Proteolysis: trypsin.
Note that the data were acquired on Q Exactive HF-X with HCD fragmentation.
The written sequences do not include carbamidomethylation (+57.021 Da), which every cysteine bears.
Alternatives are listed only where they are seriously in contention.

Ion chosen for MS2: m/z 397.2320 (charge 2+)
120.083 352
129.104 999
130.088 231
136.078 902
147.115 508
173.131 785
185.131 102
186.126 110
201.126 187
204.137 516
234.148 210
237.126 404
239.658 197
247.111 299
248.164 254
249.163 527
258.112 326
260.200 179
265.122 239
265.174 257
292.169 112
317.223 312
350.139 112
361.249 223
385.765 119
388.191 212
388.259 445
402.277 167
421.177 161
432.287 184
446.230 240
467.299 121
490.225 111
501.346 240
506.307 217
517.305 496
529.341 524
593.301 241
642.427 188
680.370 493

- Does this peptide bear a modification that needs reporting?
  No, none to report.

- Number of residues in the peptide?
  It has 7 residues.

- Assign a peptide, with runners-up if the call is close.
  LYDAAIK (very likely)

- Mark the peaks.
  y1-H2O at 129.10, y1-NH3 at 130.09, Imm-Y at 136.08, y1 at 147.12, a2 at 249.16, int. DAA at 258.11, y2 at 260.20, int. YDA at 350.14, y4 at 402.28, int. YDAA at 421.18, y5 at 517.31, y6 at 680.37